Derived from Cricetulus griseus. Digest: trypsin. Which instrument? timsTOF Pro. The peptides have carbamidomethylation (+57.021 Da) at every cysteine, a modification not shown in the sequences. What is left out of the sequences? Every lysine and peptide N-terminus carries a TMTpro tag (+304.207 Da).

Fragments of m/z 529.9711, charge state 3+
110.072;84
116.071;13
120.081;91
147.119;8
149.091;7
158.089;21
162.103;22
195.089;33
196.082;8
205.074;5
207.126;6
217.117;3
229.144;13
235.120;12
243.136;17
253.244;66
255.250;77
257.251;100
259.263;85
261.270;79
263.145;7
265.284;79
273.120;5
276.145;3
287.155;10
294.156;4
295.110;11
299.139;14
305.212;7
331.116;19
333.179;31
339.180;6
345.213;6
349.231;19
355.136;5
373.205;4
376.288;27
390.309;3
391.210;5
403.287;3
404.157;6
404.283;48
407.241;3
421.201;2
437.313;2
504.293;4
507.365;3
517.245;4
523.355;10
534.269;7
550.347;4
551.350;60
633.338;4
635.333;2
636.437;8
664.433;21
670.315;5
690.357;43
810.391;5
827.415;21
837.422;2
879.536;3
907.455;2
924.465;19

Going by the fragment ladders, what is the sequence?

The neutral mass is 1586.891 Da for the 3+ precursor at m/z 529.9711.

y series from the C-terminal end, starting value H2O + H+ (19.018):
y ion 534.269: +515.251 = residues not identified by this step
y ion 633.338: +99.069 = V
y ion 690.357: +57.019 = G
y ion 827.415: +137.058 = H
y ion 924.465: +97.050 = P
Intact peptide (MH+) less the final y ion: 663.43 = residues not identified by this step

b series from the N-terminal end, starting value H+ (1.007):
b1 404.283: +403.276 = V with the terminal +304.21
b2 551.350: +147.067 = F
b3 664.433: +113.083 = L/I

Together the steps give VFLPHGV[515.251], with each open stretch written as its mass. L stands for leucine or isoleucine, which have the same mass.

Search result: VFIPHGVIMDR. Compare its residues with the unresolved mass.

515.251: IMDR, 515.253 by calculation
Calculated mass 1586.893 Da; observed 1586.891 Da.

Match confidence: firm, 99%
Peak identities:
- 110.072: immonium H
- 120.081: immonium F
- 273.120: y2-NH3+
- 294.156: internal HGV
- 305.212: intact tag
- 376.288: a1+
- 391.210: internal PHGV
- 404.157: y3-NH3+
- 404.283: b1+
- 407.241: internal HGVI
- 504.293: internal PHGVI
- 517.245: y4-NH3+
- 523.355: a2+
- 534.269: y4+
- 551.350: b2+
- 633.338: y5+
- 635.333: internal PHGVIM
- 636.437: a3+
- 664.433: b3+
- 690.357: y6+
- 810.391: y7-NH3+
- 827.415: y7+
- 924.465: y8+